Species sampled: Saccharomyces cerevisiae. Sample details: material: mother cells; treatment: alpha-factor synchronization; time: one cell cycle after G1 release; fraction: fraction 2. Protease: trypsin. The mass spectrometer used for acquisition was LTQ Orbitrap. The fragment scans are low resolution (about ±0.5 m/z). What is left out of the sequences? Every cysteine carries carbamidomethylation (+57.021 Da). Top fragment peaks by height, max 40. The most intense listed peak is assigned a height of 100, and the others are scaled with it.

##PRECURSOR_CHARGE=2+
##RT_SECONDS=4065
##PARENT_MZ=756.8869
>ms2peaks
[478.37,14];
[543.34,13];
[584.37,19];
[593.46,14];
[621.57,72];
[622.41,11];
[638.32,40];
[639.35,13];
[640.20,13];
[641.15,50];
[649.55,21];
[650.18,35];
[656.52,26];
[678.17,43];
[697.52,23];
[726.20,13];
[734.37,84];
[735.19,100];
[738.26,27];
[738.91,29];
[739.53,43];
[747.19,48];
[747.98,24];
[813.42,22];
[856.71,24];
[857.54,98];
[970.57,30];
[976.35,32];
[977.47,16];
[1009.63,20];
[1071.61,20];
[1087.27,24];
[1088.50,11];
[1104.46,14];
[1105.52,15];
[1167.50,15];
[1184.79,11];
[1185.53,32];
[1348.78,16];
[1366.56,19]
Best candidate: DVINTICSENTLK(+6) - very strong
Molecular formula: C56[13C]6H107N17O24S
Precursor error: -0.3 ppm
Bond coverage: 6 of 12
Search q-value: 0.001
From protein: Mitogen-activated protein kinase HOG1 (HOG1, P32485)
Location: 239-251
Taxon: Saccharomyces cerevisiae
Measured neutral mass: 1511.759 Da
Order not fixed by the main ion series: D1-V2, S8-K13
Ions assigned:
  697.52 y_6
  857.54 y_7
  970.57 y_8
  1071.61 y_9
  1185.53 y_10
  650.18 y_11++
  543.34 b_5
  656.52 b_6
  584.37 y_10-H2O++
  593.46 y_10++ or y_5-NH3